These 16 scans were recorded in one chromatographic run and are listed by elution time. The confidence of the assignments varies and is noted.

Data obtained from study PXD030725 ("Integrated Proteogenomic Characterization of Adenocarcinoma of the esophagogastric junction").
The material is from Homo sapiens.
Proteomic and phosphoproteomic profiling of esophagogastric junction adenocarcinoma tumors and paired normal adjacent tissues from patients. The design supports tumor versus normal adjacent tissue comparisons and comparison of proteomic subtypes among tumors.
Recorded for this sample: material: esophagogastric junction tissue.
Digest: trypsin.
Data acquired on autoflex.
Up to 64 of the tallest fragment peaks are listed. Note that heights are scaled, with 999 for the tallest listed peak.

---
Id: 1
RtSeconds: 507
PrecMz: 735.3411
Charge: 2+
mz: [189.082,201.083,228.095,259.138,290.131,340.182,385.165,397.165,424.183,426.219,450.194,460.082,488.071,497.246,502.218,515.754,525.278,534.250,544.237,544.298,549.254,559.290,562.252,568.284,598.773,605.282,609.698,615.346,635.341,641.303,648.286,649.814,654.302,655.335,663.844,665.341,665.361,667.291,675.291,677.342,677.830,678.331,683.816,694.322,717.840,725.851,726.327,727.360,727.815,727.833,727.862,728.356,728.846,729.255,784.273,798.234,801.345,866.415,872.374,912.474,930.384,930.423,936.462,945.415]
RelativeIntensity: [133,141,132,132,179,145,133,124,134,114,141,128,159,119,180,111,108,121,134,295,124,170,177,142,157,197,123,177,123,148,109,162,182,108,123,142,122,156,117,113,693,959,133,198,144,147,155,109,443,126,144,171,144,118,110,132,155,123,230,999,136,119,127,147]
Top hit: unknown
Neutral mass: 1468.668 Da

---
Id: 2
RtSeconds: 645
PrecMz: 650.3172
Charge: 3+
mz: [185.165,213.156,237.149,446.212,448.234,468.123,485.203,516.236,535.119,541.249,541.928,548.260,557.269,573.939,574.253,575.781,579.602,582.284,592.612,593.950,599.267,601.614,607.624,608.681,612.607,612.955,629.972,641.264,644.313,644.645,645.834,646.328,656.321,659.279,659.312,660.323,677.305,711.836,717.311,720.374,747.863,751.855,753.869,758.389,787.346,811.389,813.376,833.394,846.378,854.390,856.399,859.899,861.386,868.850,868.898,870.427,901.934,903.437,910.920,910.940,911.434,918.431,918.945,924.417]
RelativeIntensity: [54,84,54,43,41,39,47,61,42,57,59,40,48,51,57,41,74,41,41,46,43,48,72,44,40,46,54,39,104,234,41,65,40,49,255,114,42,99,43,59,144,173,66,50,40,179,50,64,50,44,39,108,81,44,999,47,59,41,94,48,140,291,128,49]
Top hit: IVDQANRPHC(cam)VPDYHK [0.99]
Modifications: carbamidomethylation on C10; Backbone bonds with an ion: 9 of 15; Neutral mass: 1947.930 Da; Stretches of unproven order: I1-V2, Q4-A5, N6-H9, P12-D13
Fragment annotation: y14++ 868.898, y7 918.431, y5 659.312, prec-NH3+++ 644.645, y13++ 811.389, b13++ 751.855, y14-H2O++ 859.899, prec-H2O+++ 644.313, y11++ 711.836, b2 213.156, y14+++ 579.602, b14++ 833.394, b15++ 901.934, a2 185.165, y6 758.389, b11++ 645.834

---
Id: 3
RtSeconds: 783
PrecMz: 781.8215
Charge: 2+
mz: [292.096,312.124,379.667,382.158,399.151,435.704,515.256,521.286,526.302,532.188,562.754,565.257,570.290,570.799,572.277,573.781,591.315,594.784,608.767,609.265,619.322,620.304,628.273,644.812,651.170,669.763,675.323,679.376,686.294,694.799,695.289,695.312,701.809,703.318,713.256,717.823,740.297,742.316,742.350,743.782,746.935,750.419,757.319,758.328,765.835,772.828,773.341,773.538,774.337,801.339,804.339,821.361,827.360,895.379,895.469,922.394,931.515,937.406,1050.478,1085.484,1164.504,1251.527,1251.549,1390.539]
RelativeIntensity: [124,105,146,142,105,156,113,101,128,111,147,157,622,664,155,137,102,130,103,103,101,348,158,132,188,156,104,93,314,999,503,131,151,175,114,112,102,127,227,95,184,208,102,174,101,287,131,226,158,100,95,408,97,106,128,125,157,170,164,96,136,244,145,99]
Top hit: SSHSDLDSDSELDR [0.60]
Neutral mass: 1561.628 Da
Fragment annotation: y12++ 694.799, y7 821.361, y12-NH3++ 686.294, prec-H2O++ 772.828, y11 1251.527, y10 1164.504, b3 312.124, b6-H2O 609.265, y7-NH3 804.339

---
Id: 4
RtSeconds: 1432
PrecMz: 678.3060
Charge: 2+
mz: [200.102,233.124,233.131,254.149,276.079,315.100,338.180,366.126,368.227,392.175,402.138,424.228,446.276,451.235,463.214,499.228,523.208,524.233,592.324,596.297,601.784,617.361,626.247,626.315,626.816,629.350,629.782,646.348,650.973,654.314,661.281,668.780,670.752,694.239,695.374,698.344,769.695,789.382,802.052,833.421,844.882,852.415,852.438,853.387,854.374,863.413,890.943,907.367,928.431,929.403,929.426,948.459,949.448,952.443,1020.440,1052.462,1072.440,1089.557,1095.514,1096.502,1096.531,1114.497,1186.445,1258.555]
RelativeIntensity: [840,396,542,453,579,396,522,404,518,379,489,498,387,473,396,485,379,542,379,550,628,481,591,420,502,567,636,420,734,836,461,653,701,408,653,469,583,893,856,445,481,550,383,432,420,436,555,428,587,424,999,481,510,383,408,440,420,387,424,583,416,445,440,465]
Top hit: unassigned
Neutral mass: 1354.597 Da

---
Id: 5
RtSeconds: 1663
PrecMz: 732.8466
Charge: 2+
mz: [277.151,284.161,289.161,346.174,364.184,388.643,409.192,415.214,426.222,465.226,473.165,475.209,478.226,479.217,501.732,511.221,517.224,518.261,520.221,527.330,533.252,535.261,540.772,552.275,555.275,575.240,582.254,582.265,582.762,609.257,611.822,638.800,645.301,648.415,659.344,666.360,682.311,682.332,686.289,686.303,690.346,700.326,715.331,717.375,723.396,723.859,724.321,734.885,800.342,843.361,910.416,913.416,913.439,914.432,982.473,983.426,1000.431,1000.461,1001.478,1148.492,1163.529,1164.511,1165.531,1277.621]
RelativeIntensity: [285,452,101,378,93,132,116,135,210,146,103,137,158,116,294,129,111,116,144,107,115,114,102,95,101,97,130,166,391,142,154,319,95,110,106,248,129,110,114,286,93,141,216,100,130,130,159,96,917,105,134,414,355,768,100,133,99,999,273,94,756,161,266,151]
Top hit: STIYSLNMEHNR [0.99]
Modifications: none; Backbone bonds with an ion: 9 of 11; Neutral mass: 1463.679 Da; Stretches of unproven order: S1-T2, N11-R12
Fragment annotation: y8 1000.461, y6 800.342, y9 1163.529, b3-H2O 284.161, int(IYS-H2O) 346.174, y7 913.439, y10++ 638.800, y5 686.303, y3 426.222, y9++ 582.265, prec-NH3++ 724.321, int(YSLN) 478.226, b4 465.226, b8 910.416, y8-NH3 983.426, y3-NH3 409.192, y2 289.161, b5 552.275, int(IYS) 364.184

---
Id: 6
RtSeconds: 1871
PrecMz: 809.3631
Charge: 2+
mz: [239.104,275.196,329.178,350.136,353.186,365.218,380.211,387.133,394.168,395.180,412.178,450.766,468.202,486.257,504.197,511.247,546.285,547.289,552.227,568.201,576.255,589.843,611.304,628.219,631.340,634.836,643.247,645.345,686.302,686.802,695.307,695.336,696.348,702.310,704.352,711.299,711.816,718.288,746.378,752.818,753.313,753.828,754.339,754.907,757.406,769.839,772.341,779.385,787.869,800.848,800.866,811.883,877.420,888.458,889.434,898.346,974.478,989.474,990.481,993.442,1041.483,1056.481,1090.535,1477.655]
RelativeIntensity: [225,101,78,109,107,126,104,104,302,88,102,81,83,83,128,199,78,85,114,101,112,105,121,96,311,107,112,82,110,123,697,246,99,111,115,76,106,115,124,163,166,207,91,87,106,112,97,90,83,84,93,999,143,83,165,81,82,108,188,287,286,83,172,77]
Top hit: IDYGEYMDKN(deam)NVR [0.55]; else IDYGEYMDKNN(deam)VR [0.25]
Neutral mass: 1616.712 Da
Fragment annotation under the best match: y11++ 695.307, y5 631.340, y12++ iso1 753.313, y12++ 752.818, y7 877.420, y6 746.378, y11-NH3++ 686.802, y9-H2O++ 576.255, y11-H2O++ 686.302, prec-NH3++ 800.848

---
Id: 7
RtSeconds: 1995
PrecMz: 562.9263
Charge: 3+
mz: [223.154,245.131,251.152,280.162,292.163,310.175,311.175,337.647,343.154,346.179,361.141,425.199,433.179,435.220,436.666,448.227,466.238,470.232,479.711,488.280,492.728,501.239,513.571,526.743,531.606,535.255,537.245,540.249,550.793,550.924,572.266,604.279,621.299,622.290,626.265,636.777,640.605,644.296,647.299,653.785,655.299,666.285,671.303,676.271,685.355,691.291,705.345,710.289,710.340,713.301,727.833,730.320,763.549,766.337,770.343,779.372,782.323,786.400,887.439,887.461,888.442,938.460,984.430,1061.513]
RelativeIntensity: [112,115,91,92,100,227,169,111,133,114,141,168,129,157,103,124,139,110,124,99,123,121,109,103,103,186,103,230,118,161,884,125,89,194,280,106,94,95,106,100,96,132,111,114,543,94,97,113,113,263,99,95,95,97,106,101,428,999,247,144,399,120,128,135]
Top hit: IHAGSC(cam)SSTTIFDYK [0.99]
Modifications: carbamidomethylation on C6; Backbone bonds with an ion: 10 of 14; Neutral mass: 1685.757 Da; Stretches of unproven order: I1-H2, A3-S5, Y14-K15
Fragment annotation: y6 786.400, y4 572.266, y5 685.355, b8-H2O 782.323, b6 626.265, b7 713.301, y2 310.175, y3 425.199, y7-H2O++ 435.220, y7 887.461, b5 466.238, y9 1061.513, b10-H2O 984.430, b5-H2O 448.227, a2 223.154, y2-H2O 292.163, b2 251.152

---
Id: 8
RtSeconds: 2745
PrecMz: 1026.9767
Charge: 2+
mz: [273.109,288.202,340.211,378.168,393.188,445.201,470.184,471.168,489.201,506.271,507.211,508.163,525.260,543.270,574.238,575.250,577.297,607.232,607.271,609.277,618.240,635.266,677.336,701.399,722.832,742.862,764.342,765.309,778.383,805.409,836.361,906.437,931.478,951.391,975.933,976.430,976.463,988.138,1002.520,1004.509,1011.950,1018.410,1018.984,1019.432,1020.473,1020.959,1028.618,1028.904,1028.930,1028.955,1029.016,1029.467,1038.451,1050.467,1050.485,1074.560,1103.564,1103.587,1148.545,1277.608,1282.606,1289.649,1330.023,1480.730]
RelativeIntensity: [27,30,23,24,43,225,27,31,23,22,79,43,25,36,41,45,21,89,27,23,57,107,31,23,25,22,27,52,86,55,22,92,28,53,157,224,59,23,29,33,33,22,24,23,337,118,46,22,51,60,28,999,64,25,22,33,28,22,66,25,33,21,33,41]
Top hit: AVEGC(triox)VSASQAATEDGQLLR [0.35]
Neutral mass: 2051.939 Da
Fragment annotation: b6 607.232, b8 765.309, b5 508.163, y2 288.202, y9 1002.520, y8 931.478, y6 701.399

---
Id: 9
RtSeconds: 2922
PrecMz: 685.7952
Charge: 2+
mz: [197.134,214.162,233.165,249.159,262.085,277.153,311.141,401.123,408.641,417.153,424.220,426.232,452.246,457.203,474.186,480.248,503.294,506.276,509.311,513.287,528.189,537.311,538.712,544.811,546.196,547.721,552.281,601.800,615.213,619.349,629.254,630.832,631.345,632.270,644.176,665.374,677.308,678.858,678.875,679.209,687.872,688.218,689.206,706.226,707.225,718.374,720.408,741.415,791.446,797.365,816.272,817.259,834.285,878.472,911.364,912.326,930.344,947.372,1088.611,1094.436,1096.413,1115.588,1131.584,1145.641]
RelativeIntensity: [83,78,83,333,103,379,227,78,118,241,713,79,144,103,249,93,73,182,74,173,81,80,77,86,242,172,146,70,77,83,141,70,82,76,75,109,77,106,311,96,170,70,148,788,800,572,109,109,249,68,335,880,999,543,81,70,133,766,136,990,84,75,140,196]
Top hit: LYFLQC(cam)ETC(cam)H [0.99]
Modifications: carbamidomethylation on C6 and carbamidomethylation on C9; Backbone bonds with an ion: 7 of 9; Neutral mass: 1369.576 Da; Stretches of unproven order: T8-H10
Fragment annotation: y6 834.285, y8 1094.436, y6-NH3 817.259, y5 706.226, y7 947.372, b3 424.220, b2 277.153, y6-H2O 816.272, a2 249.159, y7++ 474.186, y4 546.196, y3 417.153, y8++ 547.721, int(YFLQ) 552.281, y9++ 629.254, y7-NH3 930.344, y6-H2O++ 408.641, int(TC(cam)) 262.085, y4-H2O 528.189, b4 537.311, y8-H2O++ 538.712, a4 509.311, y5-H2O 688.218

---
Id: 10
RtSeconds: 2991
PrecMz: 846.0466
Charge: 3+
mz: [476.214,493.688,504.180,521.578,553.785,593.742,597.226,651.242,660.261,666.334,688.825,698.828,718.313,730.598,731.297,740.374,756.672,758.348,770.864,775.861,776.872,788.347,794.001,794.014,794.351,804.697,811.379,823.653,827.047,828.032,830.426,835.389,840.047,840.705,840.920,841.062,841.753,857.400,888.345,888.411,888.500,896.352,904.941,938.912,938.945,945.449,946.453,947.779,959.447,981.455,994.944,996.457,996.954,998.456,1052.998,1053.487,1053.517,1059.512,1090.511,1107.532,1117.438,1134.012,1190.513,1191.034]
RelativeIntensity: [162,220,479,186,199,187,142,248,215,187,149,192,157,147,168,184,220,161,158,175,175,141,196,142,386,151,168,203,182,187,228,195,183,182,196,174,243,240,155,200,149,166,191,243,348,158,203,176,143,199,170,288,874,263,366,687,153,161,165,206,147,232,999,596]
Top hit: GVN(deam)C(cam)IDYYSGGDKPYLISGADDR [0.40]
Neutral mass: 2535.118 Da
Fragment annotation: y21++ 1190.513, int(N(deam)C(cam)ID) 504.180, y19++ 1052.998, y17++ 938.945, y18++ 996.457, y16++ 857.400, b6 660.261, y10++ 553.785, y12-H2O++ 666.334, prec-H2O+++ 840.047, y22+++ 827.047, y15++ 775.861, y4 476.214

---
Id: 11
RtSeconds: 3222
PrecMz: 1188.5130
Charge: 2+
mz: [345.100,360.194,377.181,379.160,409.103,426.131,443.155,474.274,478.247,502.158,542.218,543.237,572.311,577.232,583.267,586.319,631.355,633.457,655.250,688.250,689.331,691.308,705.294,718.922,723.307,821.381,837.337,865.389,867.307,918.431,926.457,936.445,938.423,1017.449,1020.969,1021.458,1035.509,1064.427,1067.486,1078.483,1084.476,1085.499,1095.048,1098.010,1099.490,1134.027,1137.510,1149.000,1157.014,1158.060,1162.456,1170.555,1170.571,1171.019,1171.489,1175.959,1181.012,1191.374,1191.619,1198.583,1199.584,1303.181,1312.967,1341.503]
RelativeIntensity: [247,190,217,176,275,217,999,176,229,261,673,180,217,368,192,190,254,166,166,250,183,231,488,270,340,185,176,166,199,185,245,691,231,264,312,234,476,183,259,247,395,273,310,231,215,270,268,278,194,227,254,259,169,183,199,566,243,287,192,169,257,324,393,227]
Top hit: ITYGQGSGTAVYNNNMYVNM(ox)Y [0.90]
Modifications: oxidation on M20; Backbone bonds with an ion: 8 of 20; Neutral mass: 2375.011 Da; Stretches of unproven order: I1-T9, N14-M16, N19-Y21
Fragment annotation: y3 443.155, b10 936.445, y4 542.218, y5 705.294, b11 1035.509, y10 1341.503, int(VYN) 377.181, y3-NH3 426.131, b3-H2O 360.194, b10-H2O 918.431, b7-H2O 689.331, y8 1064.427, y3-CH4SO 379.160, a12 1170.571, b12 1198.583, b9 865.389

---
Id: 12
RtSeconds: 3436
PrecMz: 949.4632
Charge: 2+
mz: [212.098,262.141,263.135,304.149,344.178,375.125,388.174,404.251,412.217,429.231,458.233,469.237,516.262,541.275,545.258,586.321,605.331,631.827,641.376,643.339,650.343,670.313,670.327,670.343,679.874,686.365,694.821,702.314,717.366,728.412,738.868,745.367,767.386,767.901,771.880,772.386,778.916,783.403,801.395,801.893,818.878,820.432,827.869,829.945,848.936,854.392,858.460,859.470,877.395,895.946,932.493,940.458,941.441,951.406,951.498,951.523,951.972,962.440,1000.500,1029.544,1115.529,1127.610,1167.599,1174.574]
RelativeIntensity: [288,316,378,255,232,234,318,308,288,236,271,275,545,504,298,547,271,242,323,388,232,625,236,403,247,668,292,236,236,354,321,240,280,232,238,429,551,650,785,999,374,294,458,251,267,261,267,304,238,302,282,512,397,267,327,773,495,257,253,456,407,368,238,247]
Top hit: (+26)-VGNPFELDTQQGPQVDK [0.90]
Modifications: an acetaldehyde adduct on the N-terminus; Backbone bonds with an ion: 8 of 16; Neutral mass: 1896.912 Da; Stretches of unproven order: V1-N3, P4-F5, T9-Q11, P13-V15, D16-K17
Fragment annotation: y14++ iso1 801.893, y14++ 801.395, b7 783.403, b6 670.313, y5 586.321, prec-H2O++ 940.458, b5 541.275, y10 1115.529, y6 643.339, y2 262.141, y9 1000.500, y12-H2O++ 670.327, y3-NH3 344.178

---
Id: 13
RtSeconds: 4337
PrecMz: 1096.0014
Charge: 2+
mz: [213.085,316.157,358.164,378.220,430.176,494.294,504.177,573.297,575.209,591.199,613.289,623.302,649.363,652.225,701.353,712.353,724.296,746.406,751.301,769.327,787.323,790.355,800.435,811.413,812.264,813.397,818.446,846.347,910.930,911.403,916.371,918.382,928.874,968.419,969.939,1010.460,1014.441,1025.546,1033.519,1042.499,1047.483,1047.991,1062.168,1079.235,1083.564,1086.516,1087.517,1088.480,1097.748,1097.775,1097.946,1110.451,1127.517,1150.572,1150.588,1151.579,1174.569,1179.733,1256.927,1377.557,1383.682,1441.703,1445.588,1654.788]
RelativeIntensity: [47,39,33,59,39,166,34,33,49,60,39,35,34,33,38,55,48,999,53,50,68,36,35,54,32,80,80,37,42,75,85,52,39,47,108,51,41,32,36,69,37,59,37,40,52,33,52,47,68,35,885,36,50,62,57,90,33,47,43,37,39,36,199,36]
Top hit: EC(cam)VDSPVEGGQSEAPPSLVSF [0.90]
Modifications: carbamidomethylation on C2; Backbone bonds with an ion: 7 of 20; Neutral mass: 2189.988 Da; Stretches of unproven order: E1-D4, P6-V7, G9-Q11, S12-A14, P16-F21
Fragment annotation: y7 746.406, b14 1445.588, int(PPSLV) 494.294, b8 916.371, b7 787.323, b5 591.199, b7-H2O 769.327, y10 1033.519, b4 504.177, y6 649.363

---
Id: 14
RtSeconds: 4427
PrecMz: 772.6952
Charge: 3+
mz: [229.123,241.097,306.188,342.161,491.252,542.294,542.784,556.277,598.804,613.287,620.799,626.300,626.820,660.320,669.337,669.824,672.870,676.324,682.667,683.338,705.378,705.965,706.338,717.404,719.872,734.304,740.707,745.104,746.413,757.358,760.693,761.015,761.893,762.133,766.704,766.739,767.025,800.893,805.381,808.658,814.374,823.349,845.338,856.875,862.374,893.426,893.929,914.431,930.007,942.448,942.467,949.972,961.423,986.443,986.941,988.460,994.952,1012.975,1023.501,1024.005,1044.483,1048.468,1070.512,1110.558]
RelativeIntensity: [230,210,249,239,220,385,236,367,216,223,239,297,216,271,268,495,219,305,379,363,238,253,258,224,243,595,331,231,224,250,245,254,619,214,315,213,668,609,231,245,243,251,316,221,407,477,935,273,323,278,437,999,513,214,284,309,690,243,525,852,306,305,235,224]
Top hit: LDVYLSHNPAGTSVQNMFHW [0.99]
Modifications: none; Backbone bonds with an ion: 12 of 19; Neutral mass: 2315.064 Da; Stretches of unproven order: L1-D2, S6-N8, P9-A10, G11-T12, N16-M17, H19-W20
Fragment annotation: y17++ 994.952, prec-NH3+++ 767.025, y5 734.304, y7 961.423, b13-NH3++ 669.824, b8 942.467, y6 862.374, y6-NH3 845.338, prec-H2O+++ 766.704, y18++ 1044.483, y8 1048.468, b12-NH3++ 626.300, y17-NH3++ iso1 986.941, b17++ 914.431, b13-H2O++ 669.337, y2 342.161, b10 1110.558, y15++ 856.875, b4 491.252, y17-NH3++ 986.443

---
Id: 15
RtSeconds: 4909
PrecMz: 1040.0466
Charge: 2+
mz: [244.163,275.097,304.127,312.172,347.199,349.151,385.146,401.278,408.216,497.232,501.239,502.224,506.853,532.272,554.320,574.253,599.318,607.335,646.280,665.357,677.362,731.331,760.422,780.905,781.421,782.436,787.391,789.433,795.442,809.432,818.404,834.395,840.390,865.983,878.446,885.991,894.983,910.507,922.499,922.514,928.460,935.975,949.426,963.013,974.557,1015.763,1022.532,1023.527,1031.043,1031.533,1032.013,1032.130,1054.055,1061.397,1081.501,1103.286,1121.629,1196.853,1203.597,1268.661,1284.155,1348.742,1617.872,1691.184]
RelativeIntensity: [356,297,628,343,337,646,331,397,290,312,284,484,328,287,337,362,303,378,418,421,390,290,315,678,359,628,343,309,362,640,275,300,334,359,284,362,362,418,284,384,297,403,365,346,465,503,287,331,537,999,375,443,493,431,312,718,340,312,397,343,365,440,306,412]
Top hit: QYGLGPN(deam)GGIVTSLNLFATR [0.40]
Neutral mass: 2078.079 Da
Fragment annotation: prec-NH3++ 1031.533, b3 349.151, y16++ 809.432, prec-H2O++ 1031.043, b5-NH3 502.224, y13 1348.742, y17++ 865.983, y10 1121.629, y3 347.199, y16 1617.872, b7 731.331, b5-H2O 501.239

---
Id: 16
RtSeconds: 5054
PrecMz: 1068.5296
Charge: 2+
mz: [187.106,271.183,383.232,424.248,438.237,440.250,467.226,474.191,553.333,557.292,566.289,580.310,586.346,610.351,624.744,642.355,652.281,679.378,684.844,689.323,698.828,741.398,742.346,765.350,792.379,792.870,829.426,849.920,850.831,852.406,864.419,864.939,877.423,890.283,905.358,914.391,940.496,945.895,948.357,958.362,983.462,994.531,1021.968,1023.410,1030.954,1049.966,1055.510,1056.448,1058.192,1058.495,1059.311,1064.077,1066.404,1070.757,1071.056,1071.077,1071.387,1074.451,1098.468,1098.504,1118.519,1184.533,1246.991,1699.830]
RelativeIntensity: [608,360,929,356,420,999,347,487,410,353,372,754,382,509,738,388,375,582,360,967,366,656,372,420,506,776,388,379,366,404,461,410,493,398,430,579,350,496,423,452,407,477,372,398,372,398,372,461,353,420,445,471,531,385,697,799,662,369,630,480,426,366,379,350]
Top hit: IVGYFVSGC(cam)DPSIMGIGPVPA [0.99]
Modifications: carbamidomethylation on C9; Backbone bonds with an ion: 10 of 20; Neutral mass: 2135.045 Da; Stretches of unproven order: I1-F5, S7-C9, P11-I13, P18-V19, P20-A21
Fragment annotation: y5 440.250, y4 383.232, b5 580.310, y8 741.398, y2 187.106, b6 679.378, y7 610.351, b10 1098.504, y6 553.333, b9 983.462, int(VGYF) 467.226